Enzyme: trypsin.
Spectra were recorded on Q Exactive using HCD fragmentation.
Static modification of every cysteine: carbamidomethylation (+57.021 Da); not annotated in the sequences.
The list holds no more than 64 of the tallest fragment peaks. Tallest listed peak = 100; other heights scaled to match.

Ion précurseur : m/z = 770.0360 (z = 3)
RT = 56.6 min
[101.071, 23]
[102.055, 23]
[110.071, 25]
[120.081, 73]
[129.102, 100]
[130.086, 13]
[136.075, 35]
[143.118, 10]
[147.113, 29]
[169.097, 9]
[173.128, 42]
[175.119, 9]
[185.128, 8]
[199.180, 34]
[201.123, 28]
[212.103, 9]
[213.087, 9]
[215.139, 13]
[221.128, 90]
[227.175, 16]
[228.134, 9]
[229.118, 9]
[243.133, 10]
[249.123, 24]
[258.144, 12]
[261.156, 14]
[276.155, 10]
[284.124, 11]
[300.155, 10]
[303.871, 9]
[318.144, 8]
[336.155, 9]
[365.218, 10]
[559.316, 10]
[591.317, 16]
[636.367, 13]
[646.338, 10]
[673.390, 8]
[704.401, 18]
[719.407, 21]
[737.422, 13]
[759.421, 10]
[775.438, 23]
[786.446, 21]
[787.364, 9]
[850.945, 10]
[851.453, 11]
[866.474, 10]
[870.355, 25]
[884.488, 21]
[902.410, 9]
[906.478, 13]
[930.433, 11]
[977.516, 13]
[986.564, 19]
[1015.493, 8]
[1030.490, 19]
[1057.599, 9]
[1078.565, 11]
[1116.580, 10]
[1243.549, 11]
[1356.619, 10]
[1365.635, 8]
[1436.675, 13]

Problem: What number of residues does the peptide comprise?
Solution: 22 residues in total.

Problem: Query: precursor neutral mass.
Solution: 2307.086 Da, found by subtracting 1.00728 from the m/z and multiplying the difference by 3.

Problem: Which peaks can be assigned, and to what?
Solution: y1 at 147.113; y5 at 591.317; y6 at 704.401; y7 at 775.438; y8 at 906.478; y9 at 977.516; y13 at 1365.635; y14 at 1436.675; y15++ at 787.364; y18++ at 930.433; y20++ at 1030.490; b2 at 249.123; b3 at 336.155; y1-H2O at 129.102; y1-NH3 at 130.086; b3-H2O at 318.144; a2 at 221.128; immonium E at 102.055; immonium H at 110.071; immonium F at 120.081

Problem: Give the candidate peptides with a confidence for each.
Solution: TFSLANTHADDSAAMAIAEMLK [very strong, 99%]

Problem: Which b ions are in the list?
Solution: b2 and b3.

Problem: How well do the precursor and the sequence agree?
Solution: The calculated value is m/z 770.0364, and the resulting error is -0.6 ppm.

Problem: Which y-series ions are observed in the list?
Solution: y1, y5, y6, y7, y8, y9, y13, y14, y15, y18 and y20.